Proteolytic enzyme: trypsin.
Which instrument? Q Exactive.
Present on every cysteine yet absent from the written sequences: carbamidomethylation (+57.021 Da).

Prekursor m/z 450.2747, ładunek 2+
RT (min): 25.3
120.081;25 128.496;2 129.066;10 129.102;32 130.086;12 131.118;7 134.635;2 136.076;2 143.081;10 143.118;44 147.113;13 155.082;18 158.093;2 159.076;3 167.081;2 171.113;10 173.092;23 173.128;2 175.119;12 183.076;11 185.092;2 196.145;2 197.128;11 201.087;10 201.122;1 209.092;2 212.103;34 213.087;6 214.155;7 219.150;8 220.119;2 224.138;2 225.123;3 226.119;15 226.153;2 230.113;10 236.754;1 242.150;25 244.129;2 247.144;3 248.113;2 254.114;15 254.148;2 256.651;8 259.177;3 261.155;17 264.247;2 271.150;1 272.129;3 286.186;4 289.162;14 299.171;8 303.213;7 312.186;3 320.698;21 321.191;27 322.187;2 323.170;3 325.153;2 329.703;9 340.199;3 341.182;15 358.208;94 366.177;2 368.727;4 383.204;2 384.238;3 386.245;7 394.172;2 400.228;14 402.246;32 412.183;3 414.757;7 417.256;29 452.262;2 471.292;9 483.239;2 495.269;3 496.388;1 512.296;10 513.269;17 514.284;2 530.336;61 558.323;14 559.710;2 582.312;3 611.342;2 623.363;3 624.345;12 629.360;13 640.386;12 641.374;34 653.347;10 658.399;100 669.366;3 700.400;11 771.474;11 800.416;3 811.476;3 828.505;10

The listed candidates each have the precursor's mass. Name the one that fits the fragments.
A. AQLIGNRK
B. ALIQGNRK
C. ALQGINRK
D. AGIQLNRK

D, which is AGIQLNRK.

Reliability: 0.99
Peak labels: b2 at 129.066; y1-18 at 129.102; y1-17 at 130.086; y1 at 147.113; a3 at 214.155; b3-18 at 224.138; b3 at 242.150; y2-17 at 286.186; internal GIQ at 299.171; y2 at 303.213; y5-17(2+) at 321.191; y5(2+) at 329.703; internal LNR at 384.238; y6(2+) at 386.245; y3-17 at 400.228; y7(2+) at 414.757; y3 at 417.256; internal QLNR at 512.296; y4 at 530.336; y5-17 at 641.374; y5 at 658.399; y7-17 at 811.476; y7 at 828.505
Another precursor seems to contribute: VFAVNHGR/2 at m/z 450.25, with y1 at 175.119; b2 at 247.144; y4 at 483.239; y5 at 582.312; y6 at 653.347; y7 at 800.416